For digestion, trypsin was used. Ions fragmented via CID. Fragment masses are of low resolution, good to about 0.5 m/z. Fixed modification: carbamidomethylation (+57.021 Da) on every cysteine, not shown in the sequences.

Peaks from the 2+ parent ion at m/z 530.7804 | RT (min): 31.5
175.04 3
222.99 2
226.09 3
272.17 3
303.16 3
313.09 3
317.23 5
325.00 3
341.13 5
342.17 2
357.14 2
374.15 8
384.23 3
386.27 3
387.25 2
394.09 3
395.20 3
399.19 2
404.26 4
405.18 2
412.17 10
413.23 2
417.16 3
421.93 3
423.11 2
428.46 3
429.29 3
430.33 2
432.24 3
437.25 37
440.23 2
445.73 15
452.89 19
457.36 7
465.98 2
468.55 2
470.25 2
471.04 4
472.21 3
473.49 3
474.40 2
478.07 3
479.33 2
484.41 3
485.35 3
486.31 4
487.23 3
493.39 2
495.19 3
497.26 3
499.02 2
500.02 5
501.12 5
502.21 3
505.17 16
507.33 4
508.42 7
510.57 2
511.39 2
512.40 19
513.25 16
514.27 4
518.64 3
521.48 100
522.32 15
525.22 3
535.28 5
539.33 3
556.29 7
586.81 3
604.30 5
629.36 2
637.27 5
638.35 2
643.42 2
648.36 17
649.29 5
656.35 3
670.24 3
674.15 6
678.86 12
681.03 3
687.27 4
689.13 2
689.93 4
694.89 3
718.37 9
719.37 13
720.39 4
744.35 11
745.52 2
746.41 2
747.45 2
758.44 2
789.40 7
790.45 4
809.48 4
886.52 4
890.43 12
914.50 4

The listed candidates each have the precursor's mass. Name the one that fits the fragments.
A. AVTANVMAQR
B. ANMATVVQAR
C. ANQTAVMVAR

(A)
Counting the matched b and y ions gives 17 for A, 8 for B and 6 for C.

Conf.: 99%
Fragment assignments: 521.48 = precursor-H2O^2 | 505.17 = y4 | 445.73 = y8^2 | 890.43 = y8 | 718.37 = y6 | 374.15 = y3 | 556.29 = b6 | 789.40 = y7 | 604.30 = y5 | 687.27 = b7 | 790.45 = y7 M+1 | 886.52 = b9 | 303.16 = y2 | 175.04 = y1 | 272.17 = b3 | 440.23 = b5-NH3 | 357.14 = y3-NH3 | 758.44 = b8